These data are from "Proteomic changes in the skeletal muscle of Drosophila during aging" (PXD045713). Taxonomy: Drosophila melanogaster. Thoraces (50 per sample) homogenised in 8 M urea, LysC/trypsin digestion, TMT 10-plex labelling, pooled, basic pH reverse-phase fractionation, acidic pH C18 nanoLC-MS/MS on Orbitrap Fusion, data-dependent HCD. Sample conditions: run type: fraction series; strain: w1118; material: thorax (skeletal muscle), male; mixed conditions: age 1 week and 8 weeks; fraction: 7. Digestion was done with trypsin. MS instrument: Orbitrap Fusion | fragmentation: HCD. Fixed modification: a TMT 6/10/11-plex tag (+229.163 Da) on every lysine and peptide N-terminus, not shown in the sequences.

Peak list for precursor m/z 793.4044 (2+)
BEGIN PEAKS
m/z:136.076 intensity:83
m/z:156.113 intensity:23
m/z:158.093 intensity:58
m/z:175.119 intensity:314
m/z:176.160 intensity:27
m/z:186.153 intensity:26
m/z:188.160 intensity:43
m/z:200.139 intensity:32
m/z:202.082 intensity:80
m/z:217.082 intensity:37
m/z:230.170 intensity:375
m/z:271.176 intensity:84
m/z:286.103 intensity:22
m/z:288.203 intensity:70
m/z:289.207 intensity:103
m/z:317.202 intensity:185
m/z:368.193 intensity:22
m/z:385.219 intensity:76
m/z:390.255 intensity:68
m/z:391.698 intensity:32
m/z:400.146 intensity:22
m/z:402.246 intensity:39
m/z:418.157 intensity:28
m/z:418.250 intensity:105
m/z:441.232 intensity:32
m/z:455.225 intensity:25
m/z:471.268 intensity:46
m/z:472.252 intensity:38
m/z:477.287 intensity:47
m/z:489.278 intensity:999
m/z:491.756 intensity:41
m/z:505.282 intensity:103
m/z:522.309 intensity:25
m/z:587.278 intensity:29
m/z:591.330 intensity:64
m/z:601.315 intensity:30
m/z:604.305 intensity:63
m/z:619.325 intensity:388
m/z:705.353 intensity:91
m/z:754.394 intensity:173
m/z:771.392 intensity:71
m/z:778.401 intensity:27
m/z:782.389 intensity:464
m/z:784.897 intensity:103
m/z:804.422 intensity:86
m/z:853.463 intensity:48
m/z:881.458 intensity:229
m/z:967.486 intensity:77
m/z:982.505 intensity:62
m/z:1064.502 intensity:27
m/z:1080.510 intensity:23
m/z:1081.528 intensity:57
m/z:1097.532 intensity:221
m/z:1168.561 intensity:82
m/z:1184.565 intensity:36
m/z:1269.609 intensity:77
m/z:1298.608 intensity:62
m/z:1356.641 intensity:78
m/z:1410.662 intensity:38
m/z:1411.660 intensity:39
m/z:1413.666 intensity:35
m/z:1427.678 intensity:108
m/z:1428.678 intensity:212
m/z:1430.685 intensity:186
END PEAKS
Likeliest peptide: STSNYVTDSNIR
Estimated confidence: 99%
Mods: only the fixed ones
Mass error: -0.3 ppm
Intensity explained: 82%
Precursor neutral mass: 1584.794 Da
Stretches of unproven order: none
Assigned peaks:
489.278,y4
782.389,b5
619.325,b4
230.170,cleaved tag
175.119,y1
881.458,b6
1097.532,b8
317.202,b1
754.394,a5
418.250,b2
784.897,parent-NH3++
505.282,b3
289.207,a1
705.353,y6
804.422,y7
271.176,y2-NH3
136.076,imm Y
1168.561,y10
202.082,int(SN)
1269.609,y11
967.486,y8
385.219,y3-NH3
288.203,y2
390.255,a2
591.330,a4
604.305,y5
982.505,b7
1298.608,b10
158.093,y1-NH3
1081.528,y9
853.463,a6
477.287,a3
471.268,y4-H2O
402.246,y3
472.252,y4-NH3
217.082,int(TD)
1184.565,b9
601.315,b4-H2O
587.278,y5-NH3
418.157,int(TDSN)
1064.502,y9-NH3
1080.510,b8-NH3